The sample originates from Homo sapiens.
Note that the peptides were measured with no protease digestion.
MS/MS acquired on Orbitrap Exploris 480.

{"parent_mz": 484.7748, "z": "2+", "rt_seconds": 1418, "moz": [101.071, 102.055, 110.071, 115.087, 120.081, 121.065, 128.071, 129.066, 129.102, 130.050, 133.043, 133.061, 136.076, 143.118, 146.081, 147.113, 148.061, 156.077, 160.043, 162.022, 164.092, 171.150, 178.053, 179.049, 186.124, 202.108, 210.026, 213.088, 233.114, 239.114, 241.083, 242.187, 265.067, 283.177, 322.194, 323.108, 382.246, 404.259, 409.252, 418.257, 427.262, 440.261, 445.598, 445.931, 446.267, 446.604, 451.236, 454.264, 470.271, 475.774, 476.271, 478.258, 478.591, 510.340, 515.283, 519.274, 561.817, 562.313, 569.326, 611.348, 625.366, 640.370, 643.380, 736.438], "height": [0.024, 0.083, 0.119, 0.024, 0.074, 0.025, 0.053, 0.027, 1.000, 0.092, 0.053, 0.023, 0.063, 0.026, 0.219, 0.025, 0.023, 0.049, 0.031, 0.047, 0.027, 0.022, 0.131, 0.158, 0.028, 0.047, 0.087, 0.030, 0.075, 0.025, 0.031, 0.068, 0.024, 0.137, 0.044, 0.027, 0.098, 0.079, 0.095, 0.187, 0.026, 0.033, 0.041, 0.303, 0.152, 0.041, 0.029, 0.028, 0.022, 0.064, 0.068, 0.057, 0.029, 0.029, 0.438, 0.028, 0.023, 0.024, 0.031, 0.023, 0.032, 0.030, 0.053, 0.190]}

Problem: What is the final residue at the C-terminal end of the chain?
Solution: That is aspartate (D).

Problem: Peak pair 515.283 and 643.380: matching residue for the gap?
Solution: Subtraction gives 128.097, which matches the residue mass of lysine (K) (128.095).

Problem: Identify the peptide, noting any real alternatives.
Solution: [Gln->pyro-Glu]-QTLKPGKVD (prob. 0.99)

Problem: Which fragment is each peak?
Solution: 101.071 is Imm-Q, 213.088 is b2, 233.114 is y2, 283.177 is KPG internal, 322.194 is y6^2, 382.246 is PGKV internal, 409.252 is b8-H2O^2, 418.257 is b8^2, 454.264 is b4, 475.774 is precursor-H2O^2, 515.283 is y5, 625.366 is y6-H2O, 643.380 is y6, 736.438 is b7

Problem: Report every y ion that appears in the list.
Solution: y2, y5 and y6.

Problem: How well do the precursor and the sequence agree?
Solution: The theoretical m/z is 484.7742, which gives an error of +1.2 ppm.

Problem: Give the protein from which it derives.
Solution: Melanoma-derived growth regulatory protein (MIA, Q16674), residues 112 to 120.